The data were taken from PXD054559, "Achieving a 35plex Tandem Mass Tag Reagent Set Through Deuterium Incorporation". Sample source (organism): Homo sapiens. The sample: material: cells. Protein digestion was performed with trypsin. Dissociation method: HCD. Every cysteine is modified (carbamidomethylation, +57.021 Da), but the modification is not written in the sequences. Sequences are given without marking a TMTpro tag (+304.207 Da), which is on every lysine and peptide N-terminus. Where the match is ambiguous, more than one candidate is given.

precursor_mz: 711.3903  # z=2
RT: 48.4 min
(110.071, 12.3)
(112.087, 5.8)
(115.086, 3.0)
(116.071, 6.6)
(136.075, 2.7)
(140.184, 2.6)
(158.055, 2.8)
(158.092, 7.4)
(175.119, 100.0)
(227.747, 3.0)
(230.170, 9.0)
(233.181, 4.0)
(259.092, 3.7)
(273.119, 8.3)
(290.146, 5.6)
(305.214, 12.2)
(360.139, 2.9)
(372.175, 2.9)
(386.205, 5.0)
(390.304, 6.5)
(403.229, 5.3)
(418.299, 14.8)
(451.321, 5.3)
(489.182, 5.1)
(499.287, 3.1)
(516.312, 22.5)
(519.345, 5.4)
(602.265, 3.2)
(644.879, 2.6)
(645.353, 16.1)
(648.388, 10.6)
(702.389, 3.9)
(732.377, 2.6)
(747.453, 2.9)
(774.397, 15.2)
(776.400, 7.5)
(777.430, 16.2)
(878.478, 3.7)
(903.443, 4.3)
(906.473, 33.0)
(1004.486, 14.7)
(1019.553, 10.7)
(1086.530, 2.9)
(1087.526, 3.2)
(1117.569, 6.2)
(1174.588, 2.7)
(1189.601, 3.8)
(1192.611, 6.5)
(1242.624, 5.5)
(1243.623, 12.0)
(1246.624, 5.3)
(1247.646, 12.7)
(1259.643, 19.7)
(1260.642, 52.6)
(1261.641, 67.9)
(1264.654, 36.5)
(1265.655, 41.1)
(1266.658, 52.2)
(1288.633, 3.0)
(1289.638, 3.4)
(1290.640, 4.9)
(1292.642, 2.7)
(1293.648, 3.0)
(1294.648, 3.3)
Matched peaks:
175.119  y1
290.146  y2
403.229  y3
516.312  y4
645.353  y5
774.397  y6
903.443  y7
1004.486  y8
418.299  b1
519.345  b2
648.388  b3
777.430  b4
906.473  b5
1019.553  b6
158.092  y1-NH3
273.119  y2-NH3
386.205  y3-NH3
499.287  y4-NH3
390.304  a1
878.478  a5
702.389  prec-H2O^2
259.092  internal EE
360.139  internal TEE
372.175  internal EEL
489.182  internal TEEE
112.087  imm. R-NH3
305.214  whole tag
Shortlist:
  LTEEELLDR | 0.99
Modified residues: only the fixed ones; Calculated mass: 1420.7734 Da; Error: -5.2 ppm; Bonds covered: 8 of 8; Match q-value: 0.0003; From protein: BMP-2-inducible protein kinase (BMP2K, Q9NSY1); Position in protein: 635-643; Taxon: Homo sapiens; Observed mass: 1420.766 Da